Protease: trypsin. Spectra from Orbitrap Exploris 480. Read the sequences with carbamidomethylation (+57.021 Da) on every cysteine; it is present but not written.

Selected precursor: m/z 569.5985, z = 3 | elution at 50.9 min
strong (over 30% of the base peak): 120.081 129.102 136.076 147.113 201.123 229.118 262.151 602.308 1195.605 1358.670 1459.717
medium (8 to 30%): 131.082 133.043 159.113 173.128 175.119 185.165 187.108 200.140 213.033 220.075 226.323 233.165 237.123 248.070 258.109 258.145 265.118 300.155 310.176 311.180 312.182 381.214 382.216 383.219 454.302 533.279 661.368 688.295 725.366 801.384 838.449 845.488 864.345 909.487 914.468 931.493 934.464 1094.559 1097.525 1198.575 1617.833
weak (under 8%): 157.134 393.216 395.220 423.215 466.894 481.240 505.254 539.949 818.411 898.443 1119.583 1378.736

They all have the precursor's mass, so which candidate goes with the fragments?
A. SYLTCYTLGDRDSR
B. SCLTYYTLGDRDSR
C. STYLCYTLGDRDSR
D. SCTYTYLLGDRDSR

It is D, SCTYTYLLGDRDSR.

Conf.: 99%
Matched peaks: 133.043 (C(cam) immonium); 136.076 (Y immonium); 175.119 (y1); 220.075 (a2); 248.070 (b2); 262.151 (y2); 533.279 (y4); 688.295 (y6-NH3); 801.384 (y7-NH3); 818.411 (y7); 914.468 (y8-NH3); 931.493 (y8); 1094.559 (y9); 1195.605 (y10); 1358.670 (y11); 1459.717 (y12)